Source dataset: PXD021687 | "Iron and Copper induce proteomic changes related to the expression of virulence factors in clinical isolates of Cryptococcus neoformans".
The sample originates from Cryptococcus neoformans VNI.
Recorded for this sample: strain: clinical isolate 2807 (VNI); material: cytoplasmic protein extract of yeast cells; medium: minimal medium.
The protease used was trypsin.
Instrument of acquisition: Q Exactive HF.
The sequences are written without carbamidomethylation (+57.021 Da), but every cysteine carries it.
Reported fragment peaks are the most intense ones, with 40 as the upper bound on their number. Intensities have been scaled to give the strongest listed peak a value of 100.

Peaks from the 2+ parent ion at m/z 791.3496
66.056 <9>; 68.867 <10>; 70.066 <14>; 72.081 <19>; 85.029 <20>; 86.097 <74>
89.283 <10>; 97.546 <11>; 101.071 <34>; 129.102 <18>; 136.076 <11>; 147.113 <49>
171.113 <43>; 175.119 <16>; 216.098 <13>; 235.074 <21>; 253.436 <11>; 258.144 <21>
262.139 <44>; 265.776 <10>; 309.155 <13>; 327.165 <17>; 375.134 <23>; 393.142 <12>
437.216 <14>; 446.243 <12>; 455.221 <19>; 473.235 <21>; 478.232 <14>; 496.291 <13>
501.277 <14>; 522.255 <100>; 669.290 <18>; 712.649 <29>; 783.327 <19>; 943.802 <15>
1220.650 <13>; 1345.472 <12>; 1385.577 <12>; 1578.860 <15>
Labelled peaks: {"immonium P": 70.066, "immonium L/I": 86.097, "immonium Q": 101.071, "y1-H2O": 129.102, "immonium Y": 136.076, "y1": 147.113, "b2": 171.113, "int(SQ)": 216.098, "b3": 258.144, "y2": 262.139, "b4-H2O": 327.165, "b5-H2O": 455.221, "b5": 473.235, "y4": 522.255, "y5": 669.290, "y6": 783.327}
Best hit: LGSSQYYNM(ox)PYDK (very strong, 99%)
Mods: oxidation on M9; Mass error: +1.9 ppm; Explained intensity: 60%; From protein: alpha-1,3-glucan synthase (CNAG_03120, J9VXA5); Organism: Cryptococcus neoformans; Measured neutral mass: 1580.685 Da